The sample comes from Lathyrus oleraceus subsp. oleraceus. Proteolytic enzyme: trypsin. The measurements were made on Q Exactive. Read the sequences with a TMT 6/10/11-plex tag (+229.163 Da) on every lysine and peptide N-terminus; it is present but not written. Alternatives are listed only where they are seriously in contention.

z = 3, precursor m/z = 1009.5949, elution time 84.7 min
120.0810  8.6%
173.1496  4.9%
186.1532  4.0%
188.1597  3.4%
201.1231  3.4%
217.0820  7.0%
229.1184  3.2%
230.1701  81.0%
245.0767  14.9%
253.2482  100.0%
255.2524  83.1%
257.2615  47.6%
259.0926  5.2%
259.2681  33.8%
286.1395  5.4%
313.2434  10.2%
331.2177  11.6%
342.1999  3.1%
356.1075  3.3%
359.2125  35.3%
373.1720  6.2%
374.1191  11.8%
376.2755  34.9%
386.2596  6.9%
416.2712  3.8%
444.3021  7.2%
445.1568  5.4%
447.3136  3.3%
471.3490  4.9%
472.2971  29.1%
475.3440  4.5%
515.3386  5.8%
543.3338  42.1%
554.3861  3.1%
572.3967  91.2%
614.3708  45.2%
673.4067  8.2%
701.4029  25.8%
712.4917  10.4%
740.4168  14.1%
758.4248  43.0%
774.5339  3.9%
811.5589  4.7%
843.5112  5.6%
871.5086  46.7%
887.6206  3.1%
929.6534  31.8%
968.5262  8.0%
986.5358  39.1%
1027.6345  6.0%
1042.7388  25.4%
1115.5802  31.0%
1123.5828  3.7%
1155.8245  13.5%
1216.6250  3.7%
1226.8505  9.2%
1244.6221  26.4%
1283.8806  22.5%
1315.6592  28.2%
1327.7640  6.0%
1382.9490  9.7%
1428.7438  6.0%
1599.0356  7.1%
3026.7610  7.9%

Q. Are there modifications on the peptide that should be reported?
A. No, none.

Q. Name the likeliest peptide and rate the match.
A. ELAASGIDEEALSEVGAILKPVK
Conf.: very high

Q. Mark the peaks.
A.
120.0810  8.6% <unknown>
173.1496  4.9% <unknown>
186.1532  4.0% <unknown>
188.1597  3.4% <unknown>
201.1231  3.4% <int(LS)>
217.0820  7.0% <int(SE)>
229.1184  3.2% <int(ID)>
230.1701  81.0% <whole tag>
245.0767  14.9% <int(DE)>
253.2482  100.0% <unknown>
255.2524  83.1% <unknown>
257.2615  47.6% <unknown>
259.0926  5.2% <int(EE)>
259.2681  33.8% <unknown>
286.1395  5.4% <int(GID)>
313.2434  10.2% <unknown>
331.2177  11.6% <a1>
342.1999  3.1% <unknown>
356.1075  3.3% <int(DEE-H2O)>
359.2125  35.3% <b1>
373.1720  6.2% <int(SGID)>
374.1191  11.8% <int(DEE)>
376.2755  34.9% <y1>
386.2596  6.9% <unknown>
416.2712  3.8% <unknown>
444.3021  7.2% <a2>
445.1568  5.4% <int(DEEA)>
447.3136  3.3% <unknown>
471.3490  4.9% <int(LK)>
472.2971  29.1% <b2>
475.3440  4.5% <y2>
515.3386  5.8% <a3>
543.3338  42.1% <b3>
554.3861  3.1% <y3-H2O>
572.3967  91.2% <y3>
614.3708  45.2% <b4>
673.4067  8.2% <a5>
701.4029  25.8% <b5>
712.4917  10.4% <unknown>
740.4168  14.1% <b6-H2O>
758.4248  43.0% <b6>
774.5339  3.9% <unknown>
811.5589  4.7% <unknown>
843.5112  5.6% <a7>
871.5086  46.7% <b7>
887.6206  3.1% <unknown>
929.6534  31.8% <y4>
968.5262  8.0% <b8-H2O>
986.5358  39.1% <b8>
1027.6345  6.0% <unknown>
1042.7388  25.4% <y5>
1115.5802  31.0% <b9>
1123.5828  3.7% <unknown>
1155.8245  13.5% <y6>
1216.6250  3.7% <a10>
1226.8505  9.2% <y7>
1244.6221  26.4% <b10>
1283.8806  22.5% <y8>
1315.6592  28.2% <b11>
1327.7640  6.0% <unknown>
1382.9490  9.7% <y9>
1428.7438  6.0% <b12>
1599.0356  7.1% <y11>
3026.7610  7.9% <p>

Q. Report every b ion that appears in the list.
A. b1, b2, b3, b4, b5, b6, b7, b8, b9, b10, b11 and b12.